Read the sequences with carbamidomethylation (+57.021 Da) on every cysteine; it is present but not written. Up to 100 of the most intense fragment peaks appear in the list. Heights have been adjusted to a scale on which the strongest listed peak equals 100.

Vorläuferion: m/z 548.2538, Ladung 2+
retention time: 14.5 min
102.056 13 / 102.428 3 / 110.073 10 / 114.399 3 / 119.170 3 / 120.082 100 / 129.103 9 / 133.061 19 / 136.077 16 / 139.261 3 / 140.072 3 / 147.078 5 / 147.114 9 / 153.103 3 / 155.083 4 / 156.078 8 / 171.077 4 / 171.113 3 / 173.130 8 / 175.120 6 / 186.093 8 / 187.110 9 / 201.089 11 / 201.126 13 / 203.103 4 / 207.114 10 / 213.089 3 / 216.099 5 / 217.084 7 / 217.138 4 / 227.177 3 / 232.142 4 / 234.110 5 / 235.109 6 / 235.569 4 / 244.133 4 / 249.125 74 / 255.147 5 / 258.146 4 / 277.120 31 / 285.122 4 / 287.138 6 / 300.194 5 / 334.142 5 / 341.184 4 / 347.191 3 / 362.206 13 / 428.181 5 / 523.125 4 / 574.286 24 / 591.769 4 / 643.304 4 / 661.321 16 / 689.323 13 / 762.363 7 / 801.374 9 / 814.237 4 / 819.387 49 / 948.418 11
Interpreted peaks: 147.114 y1+; 362.206 y3+; 574.286 y5+; 661.321 y6+; 762.363 y7+; 819.387 y8+; 277.120 b2+; 334.142 b3+; 129.103 y1-H2O+; 258.146 y2-NH3+; 643.304 y6-H2O+; 801.374 y8-H2O+; 249.125 a2+; 213.089 PD internal; 216.099 SQ internal; 428.181 PDSQ internal; 102.056 Imm-E; 120.082 Imm-F
Assignment: FEGTSPDSQK
Conf.: near certain
Modified residues: none; Molecular formula: C46H70N12O19; Precursor mass error: +4.6 ppm; Matched intensity: 60%; Backbone bonds with an ion: 6 of 9; Neutral mass: 1094.493 Da

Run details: The sample was obtained from Marchantia polymorpha. Protease: trypsin. Acquisition: HCD on Q Exactive.